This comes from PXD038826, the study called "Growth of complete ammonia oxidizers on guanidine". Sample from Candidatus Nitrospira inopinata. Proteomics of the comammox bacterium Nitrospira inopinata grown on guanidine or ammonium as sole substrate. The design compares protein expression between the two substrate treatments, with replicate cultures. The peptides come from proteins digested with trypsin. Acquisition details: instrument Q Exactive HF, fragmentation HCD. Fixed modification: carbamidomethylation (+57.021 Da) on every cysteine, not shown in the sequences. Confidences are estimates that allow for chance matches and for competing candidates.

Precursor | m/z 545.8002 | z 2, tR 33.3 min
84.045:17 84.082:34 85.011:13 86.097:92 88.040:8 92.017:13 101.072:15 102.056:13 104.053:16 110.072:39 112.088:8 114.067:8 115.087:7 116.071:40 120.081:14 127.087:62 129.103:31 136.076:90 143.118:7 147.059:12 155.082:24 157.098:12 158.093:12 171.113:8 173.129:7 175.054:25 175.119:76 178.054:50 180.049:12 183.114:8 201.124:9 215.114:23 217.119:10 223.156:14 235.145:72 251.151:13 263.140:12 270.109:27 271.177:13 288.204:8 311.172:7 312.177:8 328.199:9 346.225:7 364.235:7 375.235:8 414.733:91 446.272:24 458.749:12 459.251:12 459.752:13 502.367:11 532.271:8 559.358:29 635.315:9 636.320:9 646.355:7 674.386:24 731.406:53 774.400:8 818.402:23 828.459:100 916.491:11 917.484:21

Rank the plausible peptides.
VYPGDLASIR (99%)

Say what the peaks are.
m/z 175.119: y(1)
m/z 288.204: y(2)
m/z 375.235: y(3)
m/z 446.272: y(4)
m/z 559.358: y(5)
m/z 674.386: y(6)
m/z 731.406: y(7)
m/z 828.459: y(8)
m/z 414.733: y(8)(2+)
m/z 263.140: b(2)
m/z 158.093: y(1)-17
m/z 271.177: y(2)-17
m/z 235.145: a(2)
m/z 127.087: internal PG-28
m/z 155.082: internal PG
m/z 173.129: internal SI-28
m/z 183.114: internal SI-18
m/z 201.124: internal SI
m/z 270.109: internal PGD
m/z 86.097: imm(L/I)
m/z 88.040: imm(D)
m/z 112.088: imm(R-17)
m/z 136.076: imm(Y)

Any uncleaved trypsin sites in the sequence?
It has none.

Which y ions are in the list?
y1, y2, y3, y4, y5, y6, y7 and y8.